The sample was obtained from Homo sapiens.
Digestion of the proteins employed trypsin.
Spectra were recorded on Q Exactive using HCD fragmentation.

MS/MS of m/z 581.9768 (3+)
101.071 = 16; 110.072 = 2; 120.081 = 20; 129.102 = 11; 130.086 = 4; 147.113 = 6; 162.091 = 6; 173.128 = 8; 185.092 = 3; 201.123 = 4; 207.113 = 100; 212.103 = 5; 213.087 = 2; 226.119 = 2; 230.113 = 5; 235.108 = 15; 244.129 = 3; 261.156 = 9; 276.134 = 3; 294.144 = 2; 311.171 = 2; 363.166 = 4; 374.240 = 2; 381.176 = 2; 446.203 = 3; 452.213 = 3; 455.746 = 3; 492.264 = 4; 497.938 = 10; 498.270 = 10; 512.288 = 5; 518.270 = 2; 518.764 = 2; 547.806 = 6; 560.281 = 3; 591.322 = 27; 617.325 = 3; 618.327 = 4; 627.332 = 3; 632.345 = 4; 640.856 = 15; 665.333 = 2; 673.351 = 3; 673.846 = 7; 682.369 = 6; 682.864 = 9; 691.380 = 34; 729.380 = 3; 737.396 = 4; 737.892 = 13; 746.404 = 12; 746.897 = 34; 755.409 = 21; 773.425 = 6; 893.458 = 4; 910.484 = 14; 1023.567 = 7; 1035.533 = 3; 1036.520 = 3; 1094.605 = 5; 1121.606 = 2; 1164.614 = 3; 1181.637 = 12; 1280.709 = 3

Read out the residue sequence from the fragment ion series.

From precursor m/z 581.9768 and charge 3+, the neutral mass comes to 1742.909 Da.

Series: y; read from: C-terminus; start: water plus a proton (19.018):
y1 147.113: +128.095 = K
y2 261.156: +114.043 = N
y3 374.240: +113.084 = L/I
y5 617.325: +243.085 = a gap (could be D + Q, or E + N, or G + W, in either order)
y6 773.425: +156.100 = R
y7 910.484: +137.059 = H
y8 1023.567: +113.083 = L/I
y9 1094.605: +71.038 = A
y10 1181.637: +87.032 = S
y11 1280.709: +99.072 = V
Final y -> MH+: 463.21 = a gap that this step does not resolve

b series from the N-terminal end, starting value H+ (1.007):
b2 235.108: +234.101 = a gap (could be A + Y, or F + S, or H + P, in either order)
b3 363.166: +128.058 = Q

Given the precursor mass, the b ion at 363.166 and the y ion at 1280.709 break bonds that are 101.05 apart: T

What the steps support is (234.101 Da)QTVSALHR(243.085 Da)LNK; they leave the rest open. Any L could be I.

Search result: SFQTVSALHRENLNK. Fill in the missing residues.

The gap of 234.101 is SF, calculated 234.100.
The gap of 243.085 is EN, calculated 243.086.
Its calculated mass is 1742.906 Da, and the precursor gives 1742.909.

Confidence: 0.99
Peaks accounted for:
  147.11 y1+
  261.16 y2+
  374.24 y3+
  617.33 y5+
  773.43 y6+
  910.48 y7+
  455.75 y7++
  1023.57 y8+
  512.29 y8++
  1094.61 y9+
  547.81 y9++
  1181.64 y10+
  591.32 y10++
  1280.71 y11+
  640.86 y11++
  691.38 y12++
  755.41 y13++
  235.11 b2+
  363.17 b3+
  129.10 y1-H2O+
  130.09 y1-NH3+
  244.13 y2-NH3+
  893.46 y7-NH3+
  1164.61 y10-NH3+
  632.35 y11-NH3++
  682.37 y12-H2O++
  682.86 y12-NH3++
  746.40 y13-H2O++
  746.90 y13-NH3++
  446.20 b4-H2O+
  207.11 a2+
  173.13 int. TV-CO
  201.12 int. TV
  212.10 int. QT-H2O
  230.11 int. QT
  276.13 int. FQ
  101.07 Imm-Q
  110.07 Imm-H
  120.08 Imm-F